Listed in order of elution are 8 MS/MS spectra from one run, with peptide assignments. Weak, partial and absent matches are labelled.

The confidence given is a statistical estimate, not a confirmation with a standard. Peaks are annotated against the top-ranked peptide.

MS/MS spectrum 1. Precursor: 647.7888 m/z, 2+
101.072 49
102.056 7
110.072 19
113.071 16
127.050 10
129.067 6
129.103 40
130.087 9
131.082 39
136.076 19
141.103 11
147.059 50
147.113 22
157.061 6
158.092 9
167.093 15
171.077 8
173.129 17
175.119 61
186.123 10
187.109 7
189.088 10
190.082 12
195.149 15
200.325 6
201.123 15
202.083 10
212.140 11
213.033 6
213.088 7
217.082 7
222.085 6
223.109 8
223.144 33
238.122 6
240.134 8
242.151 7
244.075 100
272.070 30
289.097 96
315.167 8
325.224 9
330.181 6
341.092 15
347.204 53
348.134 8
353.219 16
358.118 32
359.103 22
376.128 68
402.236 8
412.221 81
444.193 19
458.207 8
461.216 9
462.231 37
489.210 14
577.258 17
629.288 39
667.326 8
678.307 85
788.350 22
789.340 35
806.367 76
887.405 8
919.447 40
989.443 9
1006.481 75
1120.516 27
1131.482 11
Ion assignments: 175.12 y1, 347.20 y3, 462.23 y4, 577.26 y5, 678.31 y6, 806.37 y7, 919.45 y8, 1006.48 y9, 1120.52 y10, 289.10 b2, 376.13 b3, 489.21 b4, 158.09 y1-NH3, 330.18 y3-NH3, 788.35 y7-H2O, 789.34 y7-NH3, 272.07 b2-NH3, 358.12 b3-H2O, 359.10 b3-NH3, 147.06 a1, 348.13 a3, 461.22 a4, 173.13 int SL-CO, 189.09 int TD-CO, 201.12 int SL, 202.08 int NS, 217.08 int TD, 242.15 int LQ, 315.17 int NSL, 101.07 Imm-Q
Best match: (+43.01)-MNSLQTDDTAR
Confidence: leaning
Other contenders: none found
Observed mass: 1293.563 Da

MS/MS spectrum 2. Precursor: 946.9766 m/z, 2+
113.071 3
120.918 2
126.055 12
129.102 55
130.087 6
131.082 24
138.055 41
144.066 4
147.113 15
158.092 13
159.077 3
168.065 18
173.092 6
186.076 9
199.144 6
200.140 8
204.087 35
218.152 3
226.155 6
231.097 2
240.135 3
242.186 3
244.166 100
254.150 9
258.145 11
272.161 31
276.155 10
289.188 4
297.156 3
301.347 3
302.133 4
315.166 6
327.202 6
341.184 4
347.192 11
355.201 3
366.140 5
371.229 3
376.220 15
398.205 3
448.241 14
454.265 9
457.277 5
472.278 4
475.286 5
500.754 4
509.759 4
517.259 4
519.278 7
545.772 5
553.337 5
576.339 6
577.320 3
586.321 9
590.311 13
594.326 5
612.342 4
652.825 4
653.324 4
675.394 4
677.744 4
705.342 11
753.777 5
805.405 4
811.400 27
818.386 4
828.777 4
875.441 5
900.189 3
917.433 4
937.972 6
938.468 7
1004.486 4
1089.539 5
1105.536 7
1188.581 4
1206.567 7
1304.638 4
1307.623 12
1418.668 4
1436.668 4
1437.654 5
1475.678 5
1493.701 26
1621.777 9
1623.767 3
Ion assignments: 147.11 y1, 276.16 y2, 347.19 y3, 448.24 y4, 519.28 y5, 590.31 y6, 705.34 y7, 875.44 y9, 1004.49 y10, 1105.54 y11, 1206.57 y12, 1307.62 y13, 1436.67 y14, 1493.70 y15, 1621.78 y16, 811.40 y16 2+, 159.08 b1, 272.16 b2, 457.28 b4, 586.32 b5, 509.76 b9 2+, 1089.54 b10, 129.10 y1-H2O, 130.09 y1-NH3, 258.15 y2-H2O, 1188.58 y12-H2O, 1418.67 y14-H2O, 1475.68 y15-H2O, 254.15 b2-H2O, 500.75 b9-H2O 2+, 131.08 a1, 244.17 a2, 937.97 parent-H2O 2+, 938.47 parent-NH3 2+, 173.09 int AT, 231.10 int ET, 242.19 int LK, 297.16 int KGE-H2O, 302.13 int TEA, 315.17 int KGE
Best match: (+57.02)-TLKGETTTEAVDAATAEK
Confidence: fairly confident
Other contenders: none found
Modified residues: carbamidomethylation on the N-terminus; Calculated monoisotopic mass: 1891.9375 Da; Precursor mass error: +0.6 ppm; Observed mass: 1891.939 Da

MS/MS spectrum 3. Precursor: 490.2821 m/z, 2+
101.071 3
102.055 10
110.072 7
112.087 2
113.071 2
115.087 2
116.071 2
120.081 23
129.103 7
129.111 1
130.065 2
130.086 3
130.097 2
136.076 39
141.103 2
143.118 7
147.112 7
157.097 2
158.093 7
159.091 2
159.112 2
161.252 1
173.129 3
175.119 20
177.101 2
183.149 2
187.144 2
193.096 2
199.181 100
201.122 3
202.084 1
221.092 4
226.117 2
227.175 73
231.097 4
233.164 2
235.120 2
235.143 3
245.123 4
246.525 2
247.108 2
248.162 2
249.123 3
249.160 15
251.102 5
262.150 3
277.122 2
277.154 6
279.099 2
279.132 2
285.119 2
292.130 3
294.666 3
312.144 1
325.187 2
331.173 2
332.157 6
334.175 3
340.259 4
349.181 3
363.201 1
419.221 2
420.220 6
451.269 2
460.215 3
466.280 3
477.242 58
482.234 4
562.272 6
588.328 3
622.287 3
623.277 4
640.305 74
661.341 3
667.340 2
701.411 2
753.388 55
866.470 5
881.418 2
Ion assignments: 175.12 y1, 363.20 y3, 420.22 y4, 477.24 y5, 640.31 y6, 753.39 y7, 866.47 y8, 227.18 b2, 340.26 b3, 158.09 y1-NH3, 460.22 y5-NH3, 623.28 y6-NH3, 312.14 y6-NH3 2+, 199.18 a2, 193.10 int YG-CO, 221.09 int YG, 249.16 int IY-CO, 277.15 int IY, 334.18 int IYG, 112.09 Imm-R-NH3, 136.08 Imm-Y
Best match: LLIYGGSTR
Confidence: leaning
Other contenders: none found
Observed mass: 978.550 Da

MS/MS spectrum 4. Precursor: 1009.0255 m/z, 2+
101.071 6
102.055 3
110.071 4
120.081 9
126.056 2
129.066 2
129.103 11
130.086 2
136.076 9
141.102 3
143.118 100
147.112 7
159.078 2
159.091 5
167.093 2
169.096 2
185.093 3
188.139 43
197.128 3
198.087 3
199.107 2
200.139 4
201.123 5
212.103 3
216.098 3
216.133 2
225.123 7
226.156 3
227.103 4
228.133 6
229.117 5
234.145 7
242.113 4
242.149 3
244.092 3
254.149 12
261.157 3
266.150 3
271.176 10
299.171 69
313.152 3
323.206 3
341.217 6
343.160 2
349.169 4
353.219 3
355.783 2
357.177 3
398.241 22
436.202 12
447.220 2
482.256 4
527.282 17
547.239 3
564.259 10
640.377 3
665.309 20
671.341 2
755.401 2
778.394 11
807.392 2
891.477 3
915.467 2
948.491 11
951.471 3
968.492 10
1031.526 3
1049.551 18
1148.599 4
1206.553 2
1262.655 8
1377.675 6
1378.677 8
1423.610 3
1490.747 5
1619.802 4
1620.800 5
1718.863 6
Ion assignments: 147.11 y1, 234.15 y2, 349.17 y3, 436.20 y4, 564.26 y5, 665.31 y6, 778.39 y7, 891.48 y8, 948.49 y9, 1049.55 y10, 1148.60 y11, 1262.66 y12, 1377.68 y13, 1490.75 y14, 1619.80 y15, 1718.86 y16, 299.17 b2, 398.24 b3, 527.28 b4, 640.38 b5, 755.40 b6, 968.49 b8, 129.10 y1-H2O, 130.09 y1-NH3, 216.13 y2-H2O, 547.24 y5-NH3, 1031.53 y10-H2O, 915.47 y17-NH3 2+, 951.47 b8-NH3, 143.12 a1, 271.18 a2, 159.08 int TG, 198.09 int QS-H2O, 200.14 int QV-CO, 201.12 int VT, 216.10 int QS, 228.13 int QV, 229.12 int VE, 343.16 int LDN, 357.18 int QVE, 101.07 Imm-Q, 102.06 Imm-E, 1378.68 y13 M+1, 1620.80 y15 M+1
Best match: (+57.02)-LQVELDNVTGLLTQSDSK
Confidence: leaning
Other contenders: none found
Observed mass: 2016.036 Da

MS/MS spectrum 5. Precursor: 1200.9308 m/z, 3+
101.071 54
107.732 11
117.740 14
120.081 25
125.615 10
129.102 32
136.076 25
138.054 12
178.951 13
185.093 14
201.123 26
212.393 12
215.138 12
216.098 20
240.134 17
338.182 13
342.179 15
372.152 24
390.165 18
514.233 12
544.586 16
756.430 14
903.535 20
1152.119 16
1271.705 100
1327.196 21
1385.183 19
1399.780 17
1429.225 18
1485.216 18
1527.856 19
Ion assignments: 338.18 y2, 1271.71 y11, 1399.78 y12, 1527.86 y13, 390.17 b4, 372.15 b4-H2O, 101.07 Imm-Q, 136.08 Imm-Y
Best match: SSQSLENSN(+0.98)GNTYLNWYLQKPGQSPQLLIYR selected as M+1
Confidence: doubtful
Other contenders: SSQSLENSNGNTYLN(+0.98)WYLQKPGQSPQLLIYR selected as M+1 (doubtful); SSQSLENSNGN(+0.98)TYLNWYLQKPGQSPQLLIYR selected as M+1 (doubtful)
Observed mass: 3599.771 Da (M+1 peak)

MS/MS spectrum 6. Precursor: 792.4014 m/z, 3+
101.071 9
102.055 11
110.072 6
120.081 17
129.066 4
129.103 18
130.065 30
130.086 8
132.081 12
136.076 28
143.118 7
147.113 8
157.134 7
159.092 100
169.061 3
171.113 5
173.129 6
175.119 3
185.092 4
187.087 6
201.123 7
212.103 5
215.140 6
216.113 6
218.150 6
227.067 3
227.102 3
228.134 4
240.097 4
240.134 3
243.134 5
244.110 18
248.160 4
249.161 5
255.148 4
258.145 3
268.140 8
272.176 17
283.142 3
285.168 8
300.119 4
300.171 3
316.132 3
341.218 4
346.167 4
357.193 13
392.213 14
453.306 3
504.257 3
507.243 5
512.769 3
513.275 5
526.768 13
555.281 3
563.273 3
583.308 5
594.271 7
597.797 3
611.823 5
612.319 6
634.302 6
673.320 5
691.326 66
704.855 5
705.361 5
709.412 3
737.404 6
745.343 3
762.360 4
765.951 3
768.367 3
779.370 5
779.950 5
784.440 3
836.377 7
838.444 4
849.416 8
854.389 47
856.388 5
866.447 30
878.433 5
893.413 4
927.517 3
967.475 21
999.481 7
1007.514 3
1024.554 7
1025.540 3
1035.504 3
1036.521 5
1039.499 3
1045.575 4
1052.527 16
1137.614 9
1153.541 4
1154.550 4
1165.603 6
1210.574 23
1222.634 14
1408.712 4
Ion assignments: 147.11 y1, 248.16 y2, 563.27 y6, 691.33 y7, 346.17 y7 2+, 854.39 y8, 967.48 y9, 1153.54 y10, 1210.57 y11, 285.17 b2, 737.40 b7, 866.45 b8, 1052.53 b9, 526.77 b9 2+, 1165.60 b10, 583.31 b10 2+, 1222.63 b11, 611.82 b11 2+, 1408.71 b12, 704.86 b12 2+, 1007.51 b18 2+, 129.10 y1-H2O, 130.09 y1-NH3, 673.32 y7-H2O, 836.38 y8-H2O, 268.14 b2-NH3, 849.42 b8-NH3, 1035.50 b9-NH3, 101.07 a1, 709.41 a7, 1137.61 a10, 143.12 int GL-CO, 171.11 int GL, 215.14 int LE-CO, 216.11 int GW-CO, 243.13 int LE, 244.11 int GW, 272.18 int WI-CO, 283.14 int PGQ, 300.17 int WI, 357.19 int WIG, 102.06 Imm-E, 136.08 Imm-Y, 159.09 Imm-W, 612.32 b11 2+ M+1, 705.36 b12 2+ M+1, 1154.55 y10 M+1
Best match: QRPGQGLEWIGWIYQGSGNTK
Confidence: leaning
Other contenders: none found
Observed mass: 2374.182 Da

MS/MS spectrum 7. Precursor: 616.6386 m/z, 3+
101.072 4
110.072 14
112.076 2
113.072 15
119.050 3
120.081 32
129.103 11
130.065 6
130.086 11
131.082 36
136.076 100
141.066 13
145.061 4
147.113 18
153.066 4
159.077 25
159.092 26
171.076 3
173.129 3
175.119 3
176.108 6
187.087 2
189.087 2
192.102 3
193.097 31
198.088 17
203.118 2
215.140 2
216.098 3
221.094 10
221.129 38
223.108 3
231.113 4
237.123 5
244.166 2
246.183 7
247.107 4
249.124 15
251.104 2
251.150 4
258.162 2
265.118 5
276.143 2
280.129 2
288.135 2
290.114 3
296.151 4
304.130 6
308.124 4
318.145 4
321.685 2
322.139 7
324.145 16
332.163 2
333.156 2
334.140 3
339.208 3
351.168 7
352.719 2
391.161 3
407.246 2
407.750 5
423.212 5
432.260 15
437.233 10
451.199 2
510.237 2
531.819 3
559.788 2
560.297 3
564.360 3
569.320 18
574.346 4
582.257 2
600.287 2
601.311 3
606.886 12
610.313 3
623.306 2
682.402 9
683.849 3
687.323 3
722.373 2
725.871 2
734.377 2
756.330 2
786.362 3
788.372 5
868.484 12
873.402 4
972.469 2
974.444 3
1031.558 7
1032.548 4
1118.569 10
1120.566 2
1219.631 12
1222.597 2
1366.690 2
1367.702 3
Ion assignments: 147.11 y1, 246.18 y2, 432.26 y3, 569.32 y4, 682.40 y5, 868.48 y6, 1120.57 y8, 159.08 b2, 216.10 b3, 129.10 y1-H2O, 130.09 y1-NH3, 141.07 b2-H2O, 198.09 b3-H2O, 131.08 a2, 145.06 int SG, 193.10 int GY-CO, 221.09 int GY, 221.13 int TF-CO, 231.11 int TF-H2O, 237.12 int YT-CO, 247.11 int YT-H2O, 249.12 int TF, 251.15 int IH, 265.12 int YT, 290.11 int SGY-H2O, 296.15 int HW-CO, 304.13 int GYT-H2O, 308.12 int SGY, 322.14 int GYT, 324.15 int HW, 423.21 int HWV, 437.23 int HWI, 623.31 int WIHW, 110.07 Imm-H, 120.08 Imm-F, 136.08 Imm-Y, 159.09 Imm-W
Best match: ASGYTFTDHWIHWVK
Confidence: fairly confident
Other contenders: none found
Modified residues: none; Calculated monoisotopic mass: 1846.8791 Da; Precursor mass error: +8.0 ppm; Observed mass: 1846.894 Da

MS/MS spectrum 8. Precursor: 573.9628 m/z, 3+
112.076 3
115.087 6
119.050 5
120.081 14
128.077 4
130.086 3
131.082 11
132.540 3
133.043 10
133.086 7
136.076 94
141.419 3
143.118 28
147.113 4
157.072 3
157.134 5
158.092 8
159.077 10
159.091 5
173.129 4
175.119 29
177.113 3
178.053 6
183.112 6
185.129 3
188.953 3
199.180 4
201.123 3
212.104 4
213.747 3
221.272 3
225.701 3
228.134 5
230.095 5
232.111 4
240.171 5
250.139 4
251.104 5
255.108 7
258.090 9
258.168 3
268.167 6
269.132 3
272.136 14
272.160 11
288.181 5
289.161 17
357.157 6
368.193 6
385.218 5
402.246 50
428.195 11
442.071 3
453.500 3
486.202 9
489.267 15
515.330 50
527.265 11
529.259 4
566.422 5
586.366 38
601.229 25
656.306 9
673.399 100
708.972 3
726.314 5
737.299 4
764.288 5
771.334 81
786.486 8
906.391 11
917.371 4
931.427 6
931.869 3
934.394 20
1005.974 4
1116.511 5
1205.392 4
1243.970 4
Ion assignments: 175.12 y1, 289.16 y2, 402.25 y3, 515.33 y4, 258.17 y4 2+, 586.37 y5, 673.40 y6, 786.49 y7, 268.17 b2, 428.20 b3, 527.27 b4, 656.31 b5, 771.33 b6, 934.39 b7, 158.09 y1-NH3, 272.14 y2-NH3, 385.22 y3-NH3, 1116.51 b9-H2O, 143.12 a1, 240.17 a2, 131.08 int SA-CO, 157.13 int AI-CO, 159.08 int SA, 173.13 int LS-CO, 183.11 int LS-H2O, 185.13 int AI, 201.12 int LS, 228.13 int LN, 230.10 int PC(+57.02)-CO, 258.09 int PC(+57.02), 272.16 int LSA, 357.16 int PC(+57.02)V, 486.20 int PC(+57.02)VE, 601.23 int PC(+57.02)VED, 764.29 int PC(+57.02)VEDY, 133.04 Imm-C(cam), 136.08 Imm-Y
Best match: (+57.02)-LPC(+57.02)VEDYLSAILNR
Confidence: leaning
Other contenders: none found
Observed mass: 1718.867 Da

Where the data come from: enzyme=trypsin. Spectra were recorded on Q Exactive HF using HCD fragmentation.